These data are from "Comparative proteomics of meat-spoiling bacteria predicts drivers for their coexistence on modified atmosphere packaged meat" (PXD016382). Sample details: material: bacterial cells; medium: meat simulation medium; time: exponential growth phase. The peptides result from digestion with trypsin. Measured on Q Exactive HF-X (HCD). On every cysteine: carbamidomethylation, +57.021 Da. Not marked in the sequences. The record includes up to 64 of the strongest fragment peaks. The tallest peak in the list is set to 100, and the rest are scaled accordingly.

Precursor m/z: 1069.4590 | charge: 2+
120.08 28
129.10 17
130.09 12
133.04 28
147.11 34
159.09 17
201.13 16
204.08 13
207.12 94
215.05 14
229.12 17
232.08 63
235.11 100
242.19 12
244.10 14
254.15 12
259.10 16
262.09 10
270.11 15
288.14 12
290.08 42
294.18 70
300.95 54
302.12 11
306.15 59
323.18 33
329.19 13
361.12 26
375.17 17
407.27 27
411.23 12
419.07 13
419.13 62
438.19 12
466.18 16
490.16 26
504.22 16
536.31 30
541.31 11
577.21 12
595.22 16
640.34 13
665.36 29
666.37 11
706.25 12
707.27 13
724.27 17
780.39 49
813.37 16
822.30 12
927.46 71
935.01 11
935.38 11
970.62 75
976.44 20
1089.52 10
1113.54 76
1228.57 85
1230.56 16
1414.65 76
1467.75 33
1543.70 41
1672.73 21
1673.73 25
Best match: SFACEEWDWFDEEIFK
Estimated confidence: firm, 99%
Also possible: none
PTMs: only the fixed ones; Elemental formula: C100H128N20O31S; Calculated mass: 2136.8775 Da; Error: +12.1 ppm; Share of listed intensity explained: 73%; Bonds covered: 14 of 15; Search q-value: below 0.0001; Measured neutral mass: 2136.903 Da; Residues the ladder does not order: S1-F2
Peaks accounted for:
120.08 28 F immonium
129.10 17 y1-H2O
130.09 12 y1-NH3
133.04 28 C(cam) immonium
147.11 34 y1
159.09 17 W immonium
201.13 16 ?
204.08 13 int AC-CO
207.12 94 a2
215.05 14 ?
229.12 17 ?
232.08 63 int AC
235.11 100 b2
242.19 12 ?
244.10 14 ?
254.15 12 ?
259.10 16 int EE
262.09 10 int CE-CO
270.11 15 ?
288.14 12 b3-H2O
290.08 42 int CE
294.18 70 y2
300.95 54 ?
302.12 11 int WD
306.15 59 b3
323.18 33 ?
329.19 13 ?
361.12 26 int ACE
375.17 17 ?
407.27 27 y3
411.23 12 ?
419.07 13 ?
419.13 62 int CEE
438.19 12 a4
466.18 16 b4
490.16 26 int ACEE
504.22 16 ?
536.31 30 y4
541.31 11 ?
577.21 12 b5-H2O
595.22 16 b5
640.34 13 ?
665.36 29 y5
666.37 11 ?
706.25 12 b6-H2O
707.27 13 ?
724.27 17 b6
780.39 49 y6
813.37 16 ?
822.30 12 ?
927.46 71 y7
935.01 11 ?
935.38 11 ?
970.62 75 ?
976.44 20 ?
1089.52 10 ?
1113.54 76 y8
1228.57 85 y9
1230.56 16 ?
1414.65 76 y10
1467.75 33 ?
1543.70 41 y11
1672.73 21 y12
1673.73 25 y12 M+1